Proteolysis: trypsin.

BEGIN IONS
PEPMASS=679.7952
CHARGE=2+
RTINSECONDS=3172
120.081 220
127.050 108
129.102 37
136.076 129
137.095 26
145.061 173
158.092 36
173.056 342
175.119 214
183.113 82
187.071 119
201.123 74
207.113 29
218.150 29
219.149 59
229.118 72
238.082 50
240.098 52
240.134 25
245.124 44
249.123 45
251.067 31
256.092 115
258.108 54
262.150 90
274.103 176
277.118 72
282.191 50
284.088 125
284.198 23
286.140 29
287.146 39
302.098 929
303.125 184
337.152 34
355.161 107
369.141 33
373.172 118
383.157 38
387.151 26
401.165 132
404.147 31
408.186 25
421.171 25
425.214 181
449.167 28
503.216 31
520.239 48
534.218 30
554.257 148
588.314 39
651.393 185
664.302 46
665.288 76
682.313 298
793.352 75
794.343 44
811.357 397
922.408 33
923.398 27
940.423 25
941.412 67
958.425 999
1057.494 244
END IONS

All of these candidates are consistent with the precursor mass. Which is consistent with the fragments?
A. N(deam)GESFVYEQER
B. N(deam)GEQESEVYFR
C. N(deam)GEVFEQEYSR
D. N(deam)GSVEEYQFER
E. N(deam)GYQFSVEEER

C, i.e. N(deam)GEVFEQEYSR. Matches (b and y ions) = 4 for A, 4 for B, 11 for C, 2 for D and 2 for E.

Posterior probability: 0.99
Assignments:
120.08,immonium F
136.08,immonium Y
145.06,a2
158.09,y1-NH3
173.06,b2
175.12,y1
187.07,GE internal
201.12,EV-CO internal
229.12,EV internal
240.10,EQ-H2O internal
245.12,y2-NH3
249.12,FE-CO internal
258.11,EQ internal
262.15,y2
274.10,a3
277.12,FE internal
284.09,b3-H2O
286.14,GEV internal
302.10,b3
369.14,EQE-H2O internal
373.17,a4
383.16,b4-H2O
387.15,EQE internal
401.17,b4
408.19,y3-NH3
421.17,QEY internal
425.21,y3
534.22,FEQE internal
554.26,y4
664.30,y5-H2O
665.29,y5-NH3
682.31,y5
793.35,y6-H2O
811.36,y6
940.42,y7-H2O
958.43,y7
1057.49,y8